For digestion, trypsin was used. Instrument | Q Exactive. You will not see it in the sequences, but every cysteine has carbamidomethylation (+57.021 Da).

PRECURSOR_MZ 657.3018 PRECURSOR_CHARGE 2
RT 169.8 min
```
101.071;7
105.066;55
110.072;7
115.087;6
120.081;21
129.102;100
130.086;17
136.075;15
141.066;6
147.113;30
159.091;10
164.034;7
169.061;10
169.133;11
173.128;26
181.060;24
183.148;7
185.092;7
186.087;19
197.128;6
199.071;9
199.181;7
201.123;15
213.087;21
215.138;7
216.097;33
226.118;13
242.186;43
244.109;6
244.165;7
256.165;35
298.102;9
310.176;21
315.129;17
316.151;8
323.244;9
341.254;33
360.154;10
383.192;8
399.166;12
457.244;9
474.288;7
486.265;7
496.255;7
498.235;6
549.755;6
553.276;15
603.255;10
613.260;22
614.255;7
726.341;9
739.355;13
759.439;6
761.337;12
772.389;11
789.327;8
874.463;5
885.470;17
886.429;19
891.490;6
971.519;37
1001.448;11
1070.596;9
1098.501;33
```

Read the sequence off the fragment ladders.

The precursor m/z of 657.3018 at charge 2+ translates to a neutral mass of 1312.589 Da.

y ions, from the C-terminus, starting at water plus a proton (19.018):
y1 147.113: +128.095 = K
y2 310.176: +163.063 = Y
y3 496.255: +186.079 = W
y4 553.276: +57.021 = G
y5 739.355: +186.079 = W
y6 886.429: +147.074 = F
y7 1001.448: +115.019 = D
y8 1098.501: +97.053 = P
Beyond the last y ion, up to the whole peptide (MH+): 215.10 = a mass that would fit N + T, or Q + S

These singly charged ions give only part of the sequence: {215.10}PDFWGWYK.

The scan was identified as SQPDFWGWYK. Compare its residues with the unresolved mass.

The gap of 215.10 is SQ, calculated 215.091.
Peptide mass: 1312.588 Da (calculated).

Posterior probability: 0.99
Ions assigned:
147.113  y1
310.176  y2
496.255  y3
553.276  y4
739.355  y5
886.429  y6
1001.448  y7
1098.501  y8
549.755  y8++
216.097  b2
129.102  y1-H2O
130.086  y1-NH3
199.071  b2-NH3
360.154  internal PDF
603.255  internal PDFWG
101.071  Imm-Q
120.081  Imm-F
136.075  Imm-Y
159.091  Imm-W
Probably co-isolated: LKVPDWVDIVK, 2+, precursor 656.39. Ions: b2 242.186, b3 341.254, y4 474.288, y6 759.439, y7 874.463, y8 971.519